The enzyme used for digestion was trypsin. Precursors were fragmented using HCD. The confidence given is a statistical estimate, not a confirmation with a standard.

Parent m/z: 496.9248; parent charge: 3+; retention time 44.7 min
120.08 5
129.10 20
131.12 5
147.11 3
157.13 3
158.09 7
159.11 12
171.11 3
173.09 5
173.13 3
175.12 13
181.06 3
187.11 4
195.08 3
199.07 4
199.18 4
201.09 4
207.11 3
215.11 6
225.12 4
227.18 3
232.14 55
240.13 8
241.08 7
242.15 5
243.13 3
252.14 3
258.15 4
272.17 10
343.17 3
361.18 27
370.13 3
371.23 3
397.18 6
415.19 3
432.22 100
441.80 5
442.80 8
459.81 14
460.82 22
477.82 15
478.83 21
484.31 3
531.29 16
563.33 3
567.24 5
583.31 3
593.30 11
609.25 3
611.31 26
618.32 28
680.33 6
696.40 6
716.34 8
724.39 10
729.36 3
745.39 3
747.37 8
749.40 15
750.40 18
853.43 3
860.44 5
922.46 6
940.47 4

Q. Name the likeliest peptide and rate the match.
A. EEEKILESVAEGR
Confidence in the match: 99%

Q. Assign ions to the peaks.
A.
158.09 y1-NH3
159.11 internal-SV-CO
171.11 internal-VA
173.09 internal-AE-CO
175.12 y1
187.11 internal-SV
199.18 internal-IL-CO
201.09 internal-AE
215.11 y2-NH3
225.12 internal-LE-H2O
227.18 internal-IL
232.14 y2
240.13 internal-EK-H2O
241.08 b2-H2O
243.13 internal-LE
258.15 internal-EK
343.17 y3-H2O
361.18 y3
370.13 b3-H2O
371.23 internal-EKI
415.19 y4-NH3
432.22 y4
484.31 internal-EKIL
531.29 y5
611.31 b5-H2O
618.32 y6
724.39 b6-H2O
729.36 y7-H2O
747.37 y7
853.43 b7-H2O
940.47 b8-H2O

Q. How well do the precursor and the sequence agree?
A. The m/z calculates to 496.9229, so the error is +3.9 ppm.